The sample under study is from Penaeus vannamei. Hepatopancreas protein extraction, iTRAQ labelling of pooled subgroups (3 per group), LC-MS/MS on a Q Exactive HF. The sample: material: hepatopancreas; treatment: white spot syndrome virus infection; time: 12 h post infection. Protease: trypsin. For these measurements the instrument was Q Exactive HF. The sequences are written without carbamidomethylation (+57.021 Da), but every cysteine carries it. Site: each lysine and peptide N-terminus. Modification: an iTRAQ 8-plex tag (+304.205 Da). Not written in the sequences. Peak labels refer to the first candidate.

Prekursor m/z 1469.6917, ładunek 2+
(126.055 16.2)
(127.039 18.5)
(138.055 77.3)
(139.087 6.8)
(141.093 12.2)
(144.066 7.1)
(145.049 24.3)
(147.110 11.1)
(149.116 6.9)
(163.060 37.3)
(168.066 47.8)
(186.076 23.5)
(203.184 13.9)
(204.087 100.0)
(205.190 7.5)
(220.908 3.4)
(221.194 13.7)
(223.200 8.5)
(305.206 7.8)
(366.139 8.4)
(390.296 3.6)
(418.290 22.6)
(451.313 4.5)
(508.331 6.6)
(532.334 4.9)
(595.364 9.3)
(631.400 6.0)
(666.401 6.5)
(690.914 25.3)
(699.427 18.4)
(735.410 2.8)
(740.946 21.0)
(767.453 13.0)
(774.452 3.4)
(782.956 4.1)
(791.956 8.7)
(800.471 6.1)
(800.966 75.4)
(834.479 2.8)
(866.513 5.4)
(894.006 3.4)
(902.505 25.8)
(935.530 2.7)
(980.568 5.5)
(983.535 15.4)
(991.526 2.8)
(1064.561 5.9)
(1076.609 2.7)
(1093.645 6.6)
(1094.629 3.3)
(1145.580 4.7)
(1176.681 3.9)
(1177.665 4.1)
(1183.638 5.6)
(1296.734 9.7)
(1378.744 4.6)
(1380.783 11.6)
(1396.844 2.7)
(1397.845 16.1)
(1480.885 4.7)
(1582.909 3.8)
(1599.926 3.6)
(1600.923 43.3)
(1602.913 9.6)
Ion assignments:
451.313 y1 +K
508.331 y2 +G
595.364 y3 +S
666.401 y4 +A
767.453 y5 +T
866.513 y6 +V
418.290 b1 +I
532.334 b2 +N
631.400 b3 +V
390.296 a1
138.055 ox HexNAc fragment
144.066 ox HexNAc fragment
168.066 ox HexNAc-2H2O
186.076 ox HexNAc-H2O
204.087 ox HexNAc
366.139 ox HexHexNAc
699.427 Y0^2
800.966 Y1^2
902.505 Y2^2
983.535 Y3^2
1064.561 Y4^2
1145.580 Y5^2
1397.845 Y0
1600.923 Y1
Candidates, best first:
1. IN[Glycan:HexNAc2Hex7]VTASGK | 90%
Calculated mass: 2937.3785 Da
Error: -3.3 ppm
Share of listed intensity explained: 61%